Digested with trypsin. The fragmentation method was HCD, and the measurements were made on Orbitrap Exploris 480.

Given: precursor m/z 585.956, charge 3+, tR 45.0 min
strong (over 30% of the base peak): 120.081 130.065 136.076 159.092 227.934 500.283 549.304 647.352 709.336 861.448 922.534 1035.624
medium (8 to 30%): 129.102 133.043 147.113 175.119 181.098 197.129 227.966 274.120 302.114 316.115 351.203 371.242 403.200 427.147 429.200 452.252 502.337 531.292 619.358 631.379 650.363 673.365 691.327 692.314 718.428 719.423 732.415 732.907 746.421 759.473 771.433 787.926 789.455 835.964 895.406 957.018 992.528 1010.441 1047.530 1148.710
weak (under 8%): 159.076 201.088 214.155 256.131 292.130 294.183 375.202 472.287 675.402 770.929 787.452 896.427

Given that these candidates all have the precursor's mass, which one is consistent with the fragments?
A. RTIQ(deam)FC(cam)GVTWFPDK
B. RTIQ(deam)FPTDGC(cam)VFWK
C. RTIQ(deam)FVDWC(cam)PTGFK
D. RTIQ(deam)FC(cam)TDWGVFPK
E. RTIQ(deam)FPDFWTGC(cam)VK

C, peptide RTIQ(deam)FVDWC(cam)PTGFK.

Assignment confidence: 99%
What each peak is: {"immonium F": 120.081, "y1-H2O": 129.102, "immonium C(cam)": 133.043, "y1": 147.113, "internal TG": 159.076, "immonium W": 159.092, "internal PTG": 256.131, "internal DW-CO": 274.120, "y2": 294.183, "internal DW": 302.114, "y3": 351.203, "b3": 371.242, "internal PTGF": 403.200, "y4": 452.252, "a4": 472.287, "b4": 500.283, "y5-H2O": 531.292, "y5": 549.304, "a5": 619.358, "b5": 647.352, "y6-H2O": 691.327, "y6-NH3": 692.314, "y6": 709.336, "a6": 718.428, "b6": 746.421, "b7": 861.448, "y7": 895.406, "y8": 1010.441, "b8": 1047.530}